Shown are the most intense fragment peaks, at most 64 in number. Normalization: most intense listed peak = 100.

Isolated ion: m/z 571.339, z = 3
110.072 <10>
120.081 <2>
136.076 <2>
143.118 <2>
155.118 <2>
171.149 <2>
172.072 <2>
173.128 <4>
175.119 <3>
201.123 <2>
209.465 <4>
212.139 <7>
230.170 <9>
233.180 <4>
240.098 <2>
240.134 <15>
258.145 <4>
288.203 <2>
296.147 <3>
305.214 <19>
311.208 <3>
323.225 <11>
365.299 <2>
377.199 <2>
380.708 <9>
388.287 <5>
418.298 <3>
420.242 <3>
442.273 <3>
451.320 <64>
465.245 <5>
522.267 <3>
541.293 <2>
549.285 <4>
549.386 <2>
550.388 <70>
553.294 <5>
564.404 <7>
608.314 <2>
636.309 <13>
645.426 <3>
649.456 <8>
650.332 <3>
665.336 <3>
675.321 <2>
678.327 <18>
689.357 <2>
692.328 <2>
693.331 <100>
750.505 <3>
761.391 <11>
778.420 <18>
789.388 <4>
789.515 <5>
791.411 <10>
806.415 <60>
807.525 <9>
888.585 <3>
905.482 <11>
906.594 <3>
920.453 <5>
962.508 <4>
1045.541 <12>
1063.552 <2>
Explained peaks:
  451.32 y(1)
  550.39 y(2)
  649.46 y(3)
  750.51 y(4)
  807.53 y(5)
  906.59 y(6)
  465.25 b(1)
  522.27 b(2)
  636.31 b(3)
  693.33 b(4)
  806.42 b(5)
  905.48 b(6)
  962.51 b(7)
  1063.55 b(8)
  789.52 y(5)-H2O
  888.59 y(6)-H2O
  675.32 b(4)-H2O
  789.39 b(5)-NH3
  1045.54 b(8)-H2O
  608.31 a(3)
  665.34 a(4)
  778.42 a(5)
  172.07 int GN
  173.13 int TV-CO
  201.12 int TV
  240.13 int VGT-H2O
  258.15 int VGT
  305.21 intact tag
Proposed peptides:
  [TMTpro]-C[Carbamidomethyl]GNGIVGTVVK[TMTpro]: 0.99
Share of listed intensity explained: 73% | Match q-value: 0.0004 | Taxon: Python bivittatus | Precursor neutral mass: 1710.995 Da

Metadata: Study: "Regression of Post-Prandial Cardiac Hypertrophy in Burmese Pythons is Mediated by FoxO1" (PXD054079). Species sampled: Python bivittatus. Sample conditions: material: heart ventricle tissue; mixed: pooled feeding timepoints (TMT multiplex). Proteins were subjected to digestion with trypsin. The data come from Q Exactive HF-X. The peak lists were processed by MaxQuant, which moves fragments of known charge to their 1+ m/z.